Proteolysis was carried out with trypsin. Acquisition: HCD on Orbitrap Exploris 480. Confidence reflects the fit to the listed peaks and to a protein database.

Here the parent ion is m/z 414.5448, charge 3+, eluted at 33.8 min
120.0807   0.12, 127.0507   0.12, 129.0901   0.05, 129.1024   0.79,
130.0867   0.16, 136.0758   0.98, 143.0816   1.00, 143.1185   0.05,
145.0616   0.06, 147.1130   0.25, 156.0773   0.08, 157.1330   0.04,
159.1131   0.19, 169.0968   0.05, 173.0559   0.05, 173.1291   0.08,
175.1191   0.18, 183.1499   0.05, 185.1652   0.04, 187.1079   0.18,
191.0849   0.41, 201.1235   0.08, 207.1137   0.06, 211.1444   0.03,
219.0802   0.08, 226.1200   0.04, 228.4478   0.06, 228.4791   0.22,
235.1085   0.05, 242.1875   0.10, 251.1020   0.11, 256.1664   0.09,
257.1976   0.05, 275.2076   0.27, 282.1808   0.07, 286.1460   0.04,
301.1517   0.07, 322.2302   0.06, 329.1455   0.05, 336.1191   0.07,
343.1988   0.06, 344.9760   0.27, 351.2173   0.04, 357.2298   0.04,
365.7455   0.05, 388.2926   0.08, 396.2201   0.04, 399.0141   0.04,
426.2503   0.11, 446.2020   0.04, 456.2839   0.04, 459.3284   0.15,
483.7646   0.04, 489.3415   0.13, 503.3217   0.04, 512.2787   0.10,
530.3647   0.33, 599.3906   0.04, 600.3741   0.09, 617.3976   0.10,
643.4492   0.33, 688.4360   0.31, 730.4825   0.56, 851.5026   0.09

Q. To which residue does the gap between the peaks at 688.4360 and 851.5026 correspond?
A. Spacing 163.0666 -> tyrosine (Y), residue mass 163.0633.

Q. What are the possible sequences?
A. SMGDYAQTLKK
Reliability: firm, 99%
Runners-up: none close

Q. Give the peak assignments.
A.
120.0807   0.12 n/a, 127.0507   0.12 n/a, 129.0901   0.05 n/a, 129.1024   0.79 y1-H2O+,
130.0867   0.16 y1-NH3+, 136.0758   0.98 immonium Y, 143.0816   1.00 n/a, 143.1185   0.05 n/a,
145.0616   0.06 n/a, 147.1130   0.25 y1+, 156.0773   0.08 n/a, 157.1330   0.04 n/a,
159.1131   0.19 n/a, 169.0968   0.05 n/a, 173.0559   0.05 n/a, 173.1291   0.08 n/a,
175.1191   0.18 n/a, 183.1499   0.05 n/a, 185.1652   0.04 n/a, 187.1079   0.18 n/a,
191.0849   0.41 a2+, 201.1235   0.08 n/a, 207.1137   0.06 n/a, 211.1444   0.03 n/a,
219.0802   0.08 b2+, 226.1200   0.04 n/a, 228.4478   0.06 n/a, 228.4791   0.22 n/a,
235.1085   0.05 n/a, 242.1875   0.10 n/a, 251.1020   0.11 n/a, 256.1664   0.09 n/a,
257.1976   0.05 y2-H2O+, 275.2076   0.27 y2+, 282.1808   0.07 n/a, 286.1460   0.04 n/a,
301.1517   0.07 internal-AQT, 322.2302   0.06 n/a, 329.1455   0.05 n/a, 336.1191   0.07 internal-GDY,
343.1988   0.06 internal-QTL, 344.9760   0.27 n/a, 351.2173   0.04 n/a, 357.2298   0.04 n/a,
365.7455   0.05 n/a, 388.2926   0.08 y3+, 396.2201   0.04 n/a, 399.0141   0.04 n/a,
426.2503   0.11 y7++, 446.2020   0.04 n/a, 456.2839   0.04 n/a, 459.3284   0.15 n/a,
483.7646   0.04 y8++, 489.3415   0.13 y4+, 503.3217   0.04 n/a, 512.2787   0.10 y9++,
530.3647   0.33 n/a, 599.3906   0.04 y5-H2O+, 600.3741   0.09 y5-NH3+, 617.3976   0.10 y5+,
643.4492   0.33 n/a, 688.4360   0.31 y6+, 730.4825   0.56 n/a, 851.5026   0.09 y7+

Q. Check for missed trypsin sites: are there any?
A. 1: after K10.

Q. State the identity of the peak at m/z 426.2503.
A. The peak at m/z 426.2503 comes from y7++, that is, the last 7 residues (YAQTLKK), charge 2+.

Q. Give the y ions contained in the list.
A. y1, y2, y3, y4, y5, y6, y7, y8 and y9.

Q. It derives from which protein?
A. Transmembrane protein 209 (TMEM209, Q96SK2), residues 278 to 288.